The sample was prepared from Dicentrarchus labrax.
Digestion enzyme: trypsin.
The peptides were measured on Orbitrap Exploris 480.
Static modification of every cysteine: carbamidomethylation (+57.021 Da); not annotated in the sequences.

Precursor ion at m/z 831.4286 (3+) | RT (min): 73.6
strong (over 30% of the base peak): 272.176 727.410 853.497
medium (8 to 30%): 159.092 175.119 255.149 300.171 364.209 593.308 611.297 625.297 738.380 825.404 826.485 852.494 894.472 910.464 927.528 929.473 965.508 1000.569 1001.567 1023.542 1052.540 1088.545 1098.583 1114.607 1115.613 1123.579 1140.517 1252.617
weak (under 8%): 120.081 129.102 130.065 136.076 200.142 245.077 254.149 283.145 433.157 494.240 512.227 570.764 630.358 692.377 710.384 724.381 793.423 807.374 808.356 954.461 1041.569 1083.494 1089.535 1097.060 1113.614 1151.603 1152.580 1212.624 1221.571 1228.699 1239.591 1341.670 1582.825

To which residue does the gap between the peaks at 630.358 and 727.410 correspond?
Taking the difference yields 97.052, in agreement with proline (P), residue mass 97.053.

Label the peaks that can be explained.
175.12 = y(1) +R | 630.36 = y(5) | 727.41 = y(6) +P | 364.21 = y(6)^2 | 826.49 = y(7) +V | 927.53 = y(8) +T | 1041.57 = y(9) +N | 1098.58 = y(10) +G | 1212.62 = y(11) +N | 1341.67 = y(12) +E | 1582.83 = y(14) +LQ | 1097.06 = y(20)^2 | 300.17 = b(2) +WI | 910.46 = b(8) | 1023.54 = b(9) +L | 1151.60 = b(10) +Q | 710.38 = y(6)-NH3 | 1088.55 = y(20)-NH3^2 | 272.18 = a(2) | 159.09 = imm W

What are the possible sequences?
WIMTAAHVLQENGNTVPNEVLR
Posterior probability: 0.99
Close rivals: n/a
Apparently also in the isolation window: HASTVELSEEGVEASATTVVTSMR/3 at m/z 831.07, with 494.24 = y(4) | 593.31 = y(5) | 625.30 = b(6) | 692.38 = y(6) | 738.38 = b(7) | 793.42 = y(7) | 894.47 = y(8) | 954.46 = b(9) | 965.51 = y(9) | 1052.54 = y(10) | 1083.49 = b(10) | 1123.58 = y(11) | 1140.52 = b(11) | 1239.59 = b(12) | 1252.62 = y(12)